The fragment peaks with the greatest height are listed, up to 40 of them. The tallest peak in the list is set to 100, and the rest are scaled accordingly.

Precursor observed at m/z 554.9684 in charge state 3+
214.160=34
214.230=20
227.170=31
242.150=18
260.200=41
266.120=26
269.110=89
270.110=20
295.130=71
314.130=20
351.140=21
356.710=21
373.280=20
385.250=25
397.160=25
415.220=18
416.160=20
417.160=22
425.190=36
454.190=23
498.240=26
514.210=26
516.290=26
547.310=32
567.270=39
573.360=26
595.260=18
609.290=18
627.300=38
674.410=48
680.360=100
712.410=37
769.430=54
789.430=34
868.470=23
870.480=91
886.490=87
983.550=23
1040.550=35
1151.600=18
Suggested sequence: LLMHQGPPDTAELIK, probability 99%
PTMs: none
Elemental formula: C74H123N19O22S
Monoisotopic mass: 1661.8811 Da
Intensity explained: 40%
Bond coverage: 8 of 14
Protein match: Alpha-ketoglutarate dehydrogenase subunit 4 (Kgd4, A0A8I6GIV1)
Position in protein: 131-145
Organism: Rattus norvegicus
Neutral mass: 1661.883 Da
Peptide ends: one end was not made by the enzyme
Order not fixed by the main ion series: L1-Q5, A11-E12, I14-K15
Ions assigned:
- y2, 260.200
- y3, 373.280
- internal-TAEL, 415.220
- internal-DTAE, 417.160
- internal-MHQG, 454.190
- y5, 573.360
- internal-PDTAEL, 627.300
- y6, 674.410
- b6, 680.360
- y7, 789.430
- y8-H2O, 868.470
- y8, 886.490
- y9, 983.550
- y10, 1040.550
- y11-NH3, 1151.600

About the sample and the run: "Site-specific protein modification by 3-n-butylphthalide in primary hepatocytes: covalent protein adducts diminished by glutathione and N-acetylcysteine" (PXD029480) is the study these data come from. Sample organism: Rattus norvegicus. Peptides were generated by digestion with trypsin. What were the spectra measured on? Q Exactive HF-X.